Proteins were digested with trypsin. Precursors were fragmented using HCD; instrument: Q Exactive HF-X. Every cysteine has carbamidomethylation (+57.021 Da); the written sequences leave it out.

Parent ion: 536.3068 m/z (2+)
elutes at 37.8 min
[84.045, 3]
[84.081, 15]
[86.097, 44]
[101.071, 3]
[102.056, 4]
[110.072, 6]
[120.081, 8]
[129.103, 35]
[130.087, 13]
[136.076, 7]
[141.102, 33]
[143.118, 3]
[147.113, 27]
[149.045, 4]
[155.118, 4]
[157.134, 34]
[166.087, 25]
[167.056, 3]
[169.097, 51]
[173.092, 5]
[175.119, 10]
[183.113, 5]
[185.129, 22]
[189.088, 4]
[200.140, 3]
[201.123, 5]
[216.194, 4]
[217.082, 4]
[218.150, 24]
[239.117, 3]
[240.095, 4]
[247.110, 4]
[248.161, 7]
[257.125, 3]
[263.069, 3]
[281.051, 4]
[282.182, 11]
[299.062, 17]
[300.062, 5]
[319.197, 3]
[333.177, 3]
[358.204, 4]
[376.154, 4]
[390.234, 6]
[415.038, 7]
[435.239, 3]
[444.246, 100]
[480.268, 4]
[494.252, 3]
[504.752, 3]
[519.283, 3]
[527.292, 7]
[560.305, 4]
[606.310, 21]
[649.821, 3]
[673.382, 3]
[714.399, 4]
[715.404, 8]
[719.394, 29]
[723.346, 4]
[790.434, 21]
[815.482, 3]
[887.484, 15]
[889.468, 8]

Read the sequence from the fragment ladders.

The precursor m/z of 536.3068 at charge 2+ translates to a neutral mass of 1070.599 Da.

y series, C-terminal end first, starting from the mass of water plus a proton (19.018):
y1 147.113: +128.095 = K
y2 248.161: +101.048 = T
y3 319.197: +71.036 = A
y4 390.234: +71.037 = A
y5 519.283: +129.049 = E
y6 606.310: +87.027 = S
y7 719.394: +113.084 = L/I
y8 790.434: +71.040 = A
y9 887.484: +97.050 = P
Spacing between the final y ion and MH+: 184.12 = possibly A + L/I

Here is the b series, read from the N-terminus and starting from a proton (1.007):
b2 185.129: +184.122 = possibly A + L/I
b3 282.182: +97.053 = P

What the steps support is [gap 184.122]PALSEAATK; they leave the rest open. Mass does not tell L from I, so L stands for either.

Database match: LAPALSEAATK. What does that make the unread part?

The gap of 184.122 is LA, calculated 184.121.
Total: 1070.597 Da calculated, 1070.599 Da from the precursor.

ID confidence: 99%
Marked peaks: 84.05 imm E-H2O | 84.08 imm K-NH3 | 86.10 imm L/I | 102.06 imm E | 129.10 y_1-H2O | 130.09 y_1-NH3 | 141.10 internal AP-CO | 147.11 y_1 | 157.13 a_2 | 169.10 internal AP | 173.09 internal AT | 183.11 internal LS-H2O | 185.13 b_2 | 189.09 internal SE-CO | 201.12 internal LS | 217.08 internal SE | 248.16 y_2 | 282.18 b_3 | 319.20 y_3 | 390.23 y_4 | 435.24 y_9-H2O++ | 444.25 y_9++ | 519.28 y_5 | 606.31 y_6 | 719.39 y_7 | 790.43 y_8 | 887.48 y_9